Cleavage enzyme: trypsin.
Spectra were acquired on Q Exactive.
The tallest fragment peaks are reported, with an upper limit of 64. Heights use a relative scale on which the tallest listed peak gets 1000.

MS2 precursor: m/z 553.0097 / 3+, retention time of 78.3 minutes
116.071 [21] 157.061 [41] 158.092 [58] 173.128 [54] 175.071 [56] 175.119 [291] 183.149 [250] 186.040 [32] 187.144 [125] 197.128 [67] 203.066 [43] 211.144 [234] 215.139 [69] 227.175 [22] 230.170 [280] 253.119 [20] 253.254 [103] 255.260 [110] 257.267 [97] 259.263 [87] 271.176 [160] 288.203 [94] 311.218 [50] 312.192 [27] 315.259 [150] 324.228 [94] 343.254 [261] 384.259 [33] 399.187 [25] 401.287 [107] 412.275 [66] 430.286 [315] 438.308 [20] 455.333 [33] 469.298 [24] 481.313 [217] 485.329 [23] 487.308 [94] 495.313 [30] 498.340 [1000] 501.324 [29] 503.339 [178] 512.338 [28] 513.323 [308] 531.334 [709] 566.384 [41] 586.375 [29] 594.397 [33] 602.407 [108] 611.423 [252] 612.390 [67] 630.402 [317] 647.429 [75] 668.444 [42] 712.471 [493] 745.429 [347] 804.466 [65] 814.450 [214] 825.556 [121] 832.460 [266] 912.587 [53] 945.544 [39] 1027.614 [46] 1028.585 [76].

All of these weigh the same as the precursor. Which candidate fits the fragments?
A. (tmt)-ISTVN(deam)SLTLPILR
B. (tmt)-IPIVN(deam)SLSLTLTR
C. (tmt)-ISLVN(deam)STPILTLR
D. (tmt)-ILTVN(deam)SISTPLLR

A.

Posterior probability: 99%
Peak annotations: 158.092 -> y1-NH3; 175.071 -> internal-N(deam)S-CO; 175.119 -> y1; 183.149 -> internal-LP-CO; 187.144 -> internal-LT-CO; 197.128 -> internal-LT-H2O; 203.066 -> internal-N(deam)S; 211.144 -> internal-LP; 215.139 -> internal-LT; 227.175 -> internal-IL; 230.170 -> cleaved tag; 271.176 -> y2-NH3; 288.203 -> y2; 312.192 -> internal-TLP; 315.259 -> a1; 324.228 -> internal-LPI; 343.254 -> b1; 384.259 -> y3-NH3; 401.287 -> y3; 412.275 -> b2-H2O; 430.286 -> b2; 481.313 -> y4-NH3; 498.340 -> y4; 503.339 -> a3; 513.323 -> b3-H2O; 531.334 -> b3; 594.397 -> y5-NH3; 602.407 -> a4; 611.423 -> y5; 612.390 -> b4-H2O; 630.402 -> b4; 712.471 -> y6; 745.429 -> b5; 804.466 -> a6; 814.450 -> b6-H2O; 825.556 -> y7; 832.460 -> b6; 912.587 -> y8; 945.544 -> b7; 1027.614 -> y9; 1028.585 -> b8-H2O